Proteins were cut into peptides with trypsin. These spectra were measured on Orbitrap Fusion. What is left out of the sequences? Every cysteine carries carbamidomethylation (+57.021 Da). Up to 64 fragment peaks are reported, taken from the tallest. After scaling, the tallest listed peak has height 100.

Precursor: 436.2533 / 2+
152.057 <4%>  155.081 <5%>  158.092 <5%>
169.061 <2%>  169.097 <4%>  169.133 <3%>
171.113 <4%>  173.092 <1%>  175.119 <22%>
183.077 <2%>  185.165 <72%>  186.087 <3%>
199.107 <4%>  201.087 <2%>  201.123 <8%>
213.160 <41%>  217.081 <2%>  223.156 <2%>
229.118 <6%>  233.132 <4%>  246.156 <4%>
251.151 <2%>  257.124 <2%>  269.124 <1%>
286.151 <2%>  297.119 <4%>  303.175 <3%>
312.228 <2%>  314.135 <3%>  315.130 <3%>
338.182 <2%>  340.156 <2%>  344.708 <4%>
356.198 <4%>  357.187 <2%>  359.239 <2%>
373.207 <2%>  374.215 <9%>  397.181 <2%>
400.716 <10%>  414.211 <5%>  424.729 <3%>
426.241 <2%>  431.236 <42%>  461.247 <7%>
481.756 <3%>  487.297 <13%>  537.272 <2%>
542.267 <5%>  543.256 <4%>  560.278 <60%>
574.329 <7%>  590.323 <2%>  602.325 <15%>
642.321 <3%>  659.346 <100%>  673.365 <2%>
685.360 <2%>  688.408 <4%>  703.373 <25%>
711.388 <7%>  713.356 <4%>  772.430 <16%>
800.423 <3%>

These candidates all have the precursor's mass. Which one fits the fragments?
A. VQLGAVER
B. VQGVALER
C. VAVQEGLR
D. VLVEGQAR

D, i.e. VLVEGQAR. Per candidate, the matched b and y ions number 2 for A, 2 for B, 4 for C and 9 for D.

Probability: 0.99
Interpreted peaks: 158.092 -> y1-NH3; 175.119 -> y1; 185.165 -> a2; 186.087 -> int GQ; 201.123 -> int VE-CO; 213.160 -> b2; 229.118 -> int VE; 246.156 -> y2; 257.124 -> int GQA; 297.119 -> int EGQ-H2O; 312.228 -> b3; 315.130 -> int EGQ; 357.187 -> y3-NH3; 374.215 -> y3; 414.211 -> y4-NH3; 431.236 -> y4; 542.267 -> y5-H2O; 543.256 -> y5-NH3; 560.278 -> y5; 642.321 -> y6-NH3; 659.346 -> y6; 772.430 -> y7